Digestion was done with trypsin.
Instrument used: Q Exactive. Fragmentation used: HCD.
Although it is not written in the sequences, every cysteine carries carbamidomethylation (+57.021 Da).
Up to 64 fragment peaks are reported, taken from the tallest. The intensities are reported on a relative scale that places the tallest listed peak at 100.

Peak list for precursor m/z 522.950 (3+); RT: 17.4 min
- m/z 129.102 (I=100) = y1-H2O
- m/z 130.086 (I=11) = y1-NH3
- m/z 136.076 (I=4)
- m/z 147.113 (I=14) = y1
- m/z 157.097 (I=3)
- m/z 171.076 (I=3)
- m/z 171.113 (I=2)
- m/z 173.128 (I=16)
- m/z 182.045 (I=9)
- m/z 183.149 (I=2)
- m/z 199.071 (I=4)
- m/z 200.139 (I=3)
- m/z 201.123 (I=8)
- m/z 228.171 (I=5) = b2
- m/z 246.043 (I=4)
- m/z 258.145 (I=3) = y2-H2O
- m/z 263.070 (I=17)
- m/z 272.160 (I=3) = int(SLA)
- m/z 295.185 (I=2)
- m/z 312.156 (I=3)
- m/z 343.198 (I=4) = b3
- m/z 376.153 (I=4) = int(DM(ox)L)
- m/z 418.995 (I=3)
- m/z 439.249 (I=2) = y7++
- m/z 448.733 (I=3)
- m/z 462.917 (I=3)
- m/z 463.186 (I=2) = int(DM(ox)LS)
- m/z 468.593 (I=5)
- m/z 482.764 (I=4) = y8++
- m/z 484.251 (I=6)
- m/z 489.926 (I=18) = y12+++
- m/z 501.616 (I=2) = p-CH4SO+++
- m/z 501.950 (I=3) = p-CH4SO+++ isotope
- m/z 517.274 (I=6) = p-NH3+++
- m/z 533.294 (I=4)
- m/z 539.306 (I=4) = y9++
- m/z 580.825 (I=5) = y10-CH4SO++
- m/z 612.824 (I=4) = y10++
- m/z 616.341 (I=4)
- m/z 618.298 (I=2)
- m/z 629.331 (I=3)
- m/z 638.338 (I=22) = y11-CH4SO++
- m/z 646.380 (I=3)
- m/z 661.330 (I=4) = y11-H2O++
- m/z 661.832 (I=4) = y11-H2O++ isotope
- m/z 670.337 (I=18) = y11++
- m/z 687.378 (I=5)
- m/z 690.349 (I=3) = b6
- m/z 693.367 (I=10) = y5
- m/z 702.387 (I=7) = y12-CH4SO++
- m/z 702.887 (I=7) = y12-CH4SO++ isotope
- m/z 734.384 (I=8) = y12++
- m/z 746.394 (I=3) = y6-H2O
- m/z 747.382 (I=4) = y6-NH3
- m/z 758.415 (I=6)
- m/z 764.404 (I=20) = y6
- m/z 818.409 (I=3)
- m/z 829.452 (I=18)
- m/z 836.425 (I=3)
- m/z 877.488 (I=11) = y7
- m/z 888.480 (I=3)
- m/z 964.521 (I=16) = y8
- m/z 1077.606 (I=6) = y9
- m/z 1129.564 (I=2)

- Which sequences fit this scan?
  VKDM(ox)LSLANRFEK
ID confidence: 99%